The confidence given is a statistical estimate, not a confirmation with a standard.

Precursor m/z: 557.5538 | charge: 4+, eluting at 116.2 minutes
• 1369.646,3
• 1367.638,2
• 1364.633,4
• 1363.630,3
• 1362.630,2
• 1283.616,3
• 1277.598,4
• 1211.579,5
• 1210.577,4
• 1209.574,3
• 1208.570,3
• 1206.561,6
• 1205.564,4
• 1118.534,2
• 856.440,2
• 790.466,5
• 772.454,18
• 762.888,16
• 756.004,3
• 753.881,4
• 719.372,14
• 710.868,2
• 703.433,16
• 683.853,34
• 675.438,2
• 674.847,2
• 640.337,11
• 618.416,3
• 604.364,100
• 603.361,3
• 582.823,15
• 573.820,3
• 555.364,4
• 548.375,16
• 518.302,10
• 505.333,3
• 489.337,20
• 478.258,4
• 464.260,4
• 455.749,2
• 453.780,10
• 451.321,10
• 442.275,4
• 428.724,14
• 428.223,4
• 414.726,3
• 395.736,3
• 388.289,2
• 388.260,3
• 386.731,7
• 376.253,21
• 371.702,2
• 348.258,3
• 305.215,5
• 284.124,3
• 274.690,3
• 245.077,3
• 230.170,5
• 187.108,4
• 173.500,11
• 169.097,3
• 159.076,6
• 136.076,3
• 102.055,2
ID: [TMTpro]-ALDVSASDEEMARPK[TMTpro] (0.99)
PTMs: a TMTpro tag on the N-terminus and a TMTpro tag on K15
Molecular formula: C82[13C]14H161N21[15N]4O32S
Intensity explained: 72%
Backbone bonds with an ion: 13 of 14
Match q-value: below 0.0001
Protein's organism: Mus musculus
Observed mass: 2226.186 Da
Stretches of unproven order: A12-R13
Identified fragments:
| m/z | ion |
|---|---|
| 102.055 | imm. E |
| 159.076 | int(SA) |
| 169.097 | int(VS-H2O) |
| 187.108 | int(VS) |
| 245.077 | int(DE) |
| 274.690 | y2++ |
| 305.215 | whole tag |
| 348.258 | a1 |
| 376.253 | b1 |
| 388.260 | y4++ |
| 451.321 | y1 |
| 453.780 | y5++ |
| 489.337 | b2 |
| 518.302 | y6++ |
| 548.375 | y2 |
| 573.820 | y7-H2O++ |
| 582.823 | y7++ |
| 604.364 | b3 |
| 640.337 | y8++ |
| 674.847 | y9-H2O++ |
| 675.438 | a4 |
| 683.853 | y9++ |
| 703.433 | b4 |
| 719.372 | y10++ |
| 753.881 | y11-H2O++ |
| 762.888 | y11++ |
| 772.454 | b5-H2O |
| 790.466 | b5 |

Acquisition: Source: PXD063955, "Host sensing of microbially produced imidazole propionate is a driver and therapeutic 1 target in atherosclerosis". Taxon: Mus musculus. The protease used was trypsin. Mass spectrometer Orbitrap Fusion, fragmentation HCD.